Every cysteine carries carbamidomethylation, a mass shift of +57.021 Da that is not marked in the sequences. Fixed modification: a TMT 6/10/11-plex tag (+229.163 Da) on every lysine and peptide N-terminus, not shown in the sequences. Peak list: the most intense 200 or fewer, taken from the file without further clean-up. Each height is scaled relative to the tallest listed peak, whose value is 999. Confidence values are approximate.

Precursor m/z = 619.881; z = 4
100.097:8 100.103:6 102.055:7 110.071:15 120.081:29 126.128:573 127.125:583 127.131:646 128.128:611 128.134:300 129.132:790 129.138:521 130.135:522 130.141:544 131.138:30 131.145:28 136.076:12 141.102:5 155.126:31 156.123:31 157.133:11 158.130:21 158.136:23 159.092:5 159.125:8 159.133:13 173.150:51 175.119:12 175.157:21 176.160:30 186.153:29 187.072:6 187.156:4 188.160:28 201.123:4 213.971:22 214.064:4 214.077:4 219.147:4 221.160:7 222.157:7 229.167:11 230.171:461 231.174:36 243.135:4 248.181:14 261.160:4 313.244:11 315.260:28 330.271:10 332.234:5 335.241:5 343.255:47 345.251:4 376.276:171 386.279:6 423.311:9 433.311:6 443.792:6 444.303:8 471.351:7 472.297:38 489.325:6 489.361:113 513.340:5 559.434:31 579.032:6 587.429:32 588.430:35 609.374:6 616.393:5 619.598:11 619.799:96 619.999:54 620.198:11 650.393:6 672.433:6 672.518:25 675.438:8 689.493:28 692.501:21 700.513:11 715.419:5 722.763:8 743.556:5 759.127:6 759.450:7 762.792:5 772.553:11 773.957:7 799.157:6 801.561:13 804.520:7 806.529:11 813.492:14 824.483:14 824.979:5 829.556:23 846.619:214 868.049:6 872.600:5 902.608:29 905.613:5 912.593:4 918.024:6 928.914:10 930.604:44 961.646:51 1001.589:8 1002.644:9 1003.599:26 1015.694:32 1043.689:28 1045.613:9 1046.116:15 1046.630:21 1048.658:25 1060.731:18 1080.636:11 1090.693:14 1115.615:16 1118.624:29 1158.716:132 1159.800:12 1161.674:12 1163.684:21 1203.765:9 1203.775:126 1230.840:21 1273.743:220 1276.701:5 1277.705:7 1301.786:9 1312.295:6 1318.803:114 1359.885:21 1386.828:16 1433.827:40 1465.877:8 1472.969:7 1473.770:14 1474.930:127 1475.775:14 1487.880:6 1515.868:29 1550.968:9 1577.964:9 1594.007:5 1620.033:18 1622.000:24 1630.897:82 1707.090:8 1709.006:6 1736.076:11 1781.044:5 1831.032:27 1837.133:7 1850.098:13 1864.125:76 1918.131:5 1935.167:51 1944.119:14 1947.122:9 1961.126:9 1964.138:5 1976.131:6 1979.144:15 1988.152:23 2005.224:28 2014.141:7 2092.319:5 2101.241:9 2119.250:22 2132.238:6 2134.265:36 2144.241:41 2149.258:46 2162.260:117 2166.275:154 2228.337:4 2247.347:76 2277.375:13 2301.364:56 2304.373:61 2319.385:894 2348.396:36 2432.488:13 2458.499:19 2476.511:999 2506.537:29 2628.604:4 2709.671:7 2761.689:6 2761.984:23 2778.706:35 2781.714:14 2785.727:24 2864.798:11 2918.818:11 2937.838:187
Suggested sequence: LEKTIDDLEDKLK (secure)
Molecular formula: C100[13C]16H198N20[15N]4O33; Backbone bonds with an ion: 12 of 12; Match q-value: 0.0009; Protein: Isoform 2 of Tropomyosin alpha-3 chain (TPM3, P06753-2); Protein's organism: Homo sapiens; Precursor neutral mass: 2475.495 Da; Residues the ladder does not order: none
Peak identities:
  376.276 y1
  489.361 y2
  846.619 y3
  961.646 y4
  1090.693 y5
  1203.775 y6
  1318.803 y7
  1433.827 y8
  773.957 y9^2
  824.483 y10^2
  2005.224 y11
  2134.265 y12
  343.255 b1
  472.297 b2
  829.556 b3
  930.604 b4
  1043.689 b5
  1158.716 b6
  1273.743 b7
  1386.828 b8
  1515.868 b9
  1630.897 b10
  1988.152 b11
  2101.241 b12
  471.351 y2-H2O
  1301.786 y7-NH3
  912.593 b4-H2O
  513.340 b5-H2O^2
  315.260 a1
  444.303 a2
  801.561 a3
  902.608 a4
  1015.694 a5
  1487.880 a9
  2476.511 prec
  715.419 internal LEDK
  102.055 E immonium
  230.171 tag ion
  126.128 tag reporter
  127.125 tag reporter
  127.131 tag reporter
  128.128 tag reporter
  128.134 tag reporter
  129.132 tag reporter
  129.138 tag reporter
  130.135 tag reporter
  130.141 tag reporter
  131.138 tag reporter
  131.145 tag reporter
  231.174 tag ion+i
  824.979 y10^2+i

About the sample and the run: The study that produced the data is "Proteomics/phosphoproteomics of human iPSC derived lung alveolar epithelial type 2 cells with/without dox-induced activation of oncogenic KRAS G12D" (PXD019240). The analysed material came from Homo sapiens. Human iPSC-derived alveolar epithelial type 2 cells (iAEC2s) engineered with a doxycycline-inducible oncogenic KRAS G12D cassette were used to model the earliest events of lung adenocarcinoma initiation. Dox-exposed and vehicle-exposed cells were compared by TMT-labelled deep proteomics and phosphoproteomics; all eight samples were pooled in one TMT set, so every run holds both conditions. Sample conditions: strain: iPSC line with NKX2-1 GFP and SFTPC tdTomato reporters; material: iPSC-derived alveolar epithelial type 2 cells; genotype: doxycycline-inducible KRAS G12D in AAVS1; extract: whole proteome; tmt mix: doxycycline vs vehicle. The digest was prepared with trypsin. Note that the instrument was Q Exactive HF-X. The software merged each recognised isotope cluster into one peak at charge 1.